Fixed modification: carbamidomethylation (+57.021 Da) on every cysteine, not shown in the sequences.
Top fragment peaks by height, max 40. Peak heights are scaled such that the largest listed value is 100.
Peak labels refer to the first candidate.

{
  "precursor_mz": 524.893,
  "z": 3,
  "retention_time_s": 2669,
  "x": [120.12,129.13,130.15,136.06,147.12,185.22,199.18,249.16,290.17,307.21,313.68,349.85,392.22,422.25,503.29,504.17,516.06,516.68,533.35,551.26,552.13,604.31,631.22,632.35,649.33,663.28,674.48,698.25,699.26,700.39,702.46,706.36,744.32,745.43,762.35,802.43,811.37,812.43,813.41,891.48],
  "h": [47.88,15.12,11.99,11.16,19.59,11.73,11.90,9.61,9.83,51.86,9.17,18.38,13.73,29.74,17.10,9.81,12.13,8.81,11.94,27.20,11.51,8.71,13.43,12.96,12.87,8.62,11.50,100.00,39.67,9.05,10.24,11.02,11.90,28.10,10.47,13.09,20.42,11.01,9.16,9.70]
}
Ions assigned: {"120.12": "immonium F", "129.13": "y1-H2O", "147.12": "y1", "290.17": "y2-NH3", "307.21": "y2", "349.85": "y5 2+", "422.25": "y3", "551.26": "y4", "552.13": "y4 isotope", "631.22": "b6-H2O", "698.25": "y5", "699.26": "y5 isotope", "744.32": "b7-H2O", "762.35": "b7", "811.37": "y6", "812.43": "y6 isotope"}
Top hit: GSNTCELIFEDCK (very high)
Mods: only the fixed ones; Elemental formula: C64H101N17O25S2; Calculated mass: 1571.6596 Da; Matched intensity: 61%; Bond coverage: 6 of 12; Residues whose order the peaks leave open: G1-L7

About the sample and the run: Organism(s): Homo sapiens. The peptides result from digestion with trypsin. The mass spectrometer used was Orbitrap Fusion, with HCD as the fragmentation method. Fragment tolerance: 0.5 m/z.